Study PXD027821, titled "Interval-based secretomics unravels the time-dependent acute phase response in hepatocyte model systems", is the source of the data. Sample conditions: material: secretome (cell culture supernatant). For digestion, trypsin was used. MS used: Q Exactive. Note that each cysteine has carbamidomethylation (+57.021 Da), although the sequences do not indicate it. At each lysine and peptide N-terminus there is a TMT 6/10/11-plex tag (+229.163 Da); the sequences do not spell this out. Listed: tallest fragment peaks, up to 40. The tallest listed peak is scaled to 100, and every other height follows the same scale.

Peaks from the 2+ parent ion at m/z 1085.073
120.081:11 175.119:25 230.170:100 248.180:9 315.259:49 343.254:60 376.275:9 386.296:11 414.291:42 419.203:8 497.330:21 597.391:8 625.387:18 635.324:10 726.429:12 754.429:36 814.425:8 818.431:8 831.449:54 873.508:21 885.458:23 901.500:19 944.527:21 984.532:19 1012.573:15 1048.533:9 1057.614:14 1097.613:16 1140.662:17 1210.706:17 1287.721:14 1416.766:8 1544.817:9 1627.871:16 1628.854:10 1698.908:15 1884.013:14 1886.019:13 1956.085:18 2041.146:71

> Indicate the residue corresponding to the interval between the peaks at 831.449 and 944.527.
The distance between the peaks is 113.078, which fits the residue mass of leucine or isoleucine (L/I), 113.084.

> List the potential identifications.
LAM(+15.99)QEFM(+15.99)ILPVGAANFR
Chance of being right: 99%
Alternatives: -

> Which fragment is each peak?
Imm-F = 120.081, y1 = 175.119, cleaved tag = 230.170, a1 = 315.259, b1 = 343.254, a2 = 386.296, b2 = 414.291, y3-NH3 = 419.203, b3-CH4SO = 497.330, b4-CH4SO = 625.387, y6 = 635.324, b5-CH4SO = 754.429, y8-NH3 = 814.425, b5 = 818.431, y8 = 831.449, b6-CH4SO = 901.500, y9 = 944.527, b7-CH4SO = 1048.533, y10 = 1057.614, y12-CH4SO = 1287.721, y13-CH4SO = 1416.766, y14-CH4SO = 1544.817